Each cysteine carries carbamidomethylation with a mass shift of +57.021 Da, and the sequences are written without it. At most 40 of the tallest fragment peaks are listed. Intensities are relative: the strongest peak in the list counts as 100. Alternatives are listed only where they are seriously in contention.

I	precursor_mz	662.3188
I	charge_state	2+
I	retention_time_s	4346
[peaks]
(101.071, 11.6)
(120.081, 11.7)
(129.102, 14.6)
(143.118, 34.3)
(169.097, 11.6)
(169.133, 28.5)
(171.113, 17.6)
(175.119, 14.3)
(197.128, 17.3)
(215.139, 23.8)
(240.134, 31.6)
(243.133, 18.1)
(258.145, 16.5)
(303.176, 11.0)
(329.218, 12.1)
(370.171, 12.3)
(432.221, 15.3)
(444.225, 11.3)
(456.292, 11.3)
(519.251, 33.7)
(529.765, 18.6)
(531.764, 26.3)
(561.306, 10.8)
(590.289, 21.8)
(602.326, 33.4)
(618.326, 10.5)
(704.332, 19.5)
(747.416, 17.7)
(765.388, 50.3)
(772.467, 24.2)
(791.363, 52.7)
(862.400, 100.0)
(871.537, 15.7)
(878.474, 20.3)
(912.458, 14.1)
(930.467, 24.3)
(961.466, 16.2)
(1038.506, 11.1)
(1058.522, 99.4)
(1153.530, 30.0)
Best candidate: AVDCLYGLQER 99%
Formula: C56H90N16O19S; Mass error: -4.4 ppm; Share of listed intensity explained: 26%; Bond coverage: 7 of 10; Measured neutral mass: 1322.623 Da; Stretches of unproven order: A1-V2, G7-L8, Q9-E10
Fragment matches: 101.071 is immonium Q | 143.118 is a2 | 171.113 is b2 | 175.119 is y1 | 258.145 is a3 | 432.221 is y3 | 602.326 is y5 | 765.388 is y6 | 878.474 is y7 | 1038.506 is y8 | 1153.530 is y9

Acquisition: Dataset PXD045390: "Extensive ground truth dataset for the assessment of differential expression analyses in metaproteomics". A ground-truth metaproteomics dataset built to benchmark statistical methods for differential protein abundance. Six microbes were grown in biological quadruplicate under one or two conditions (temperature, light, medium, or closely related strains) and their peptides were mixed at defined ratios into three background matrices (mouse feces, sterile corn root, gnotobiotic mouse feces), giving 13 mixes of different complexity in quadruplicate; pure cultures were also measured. Digestion protease: trypsin. Fragment spectra were generated by HCD and measured on Orbitrap Exploris 480.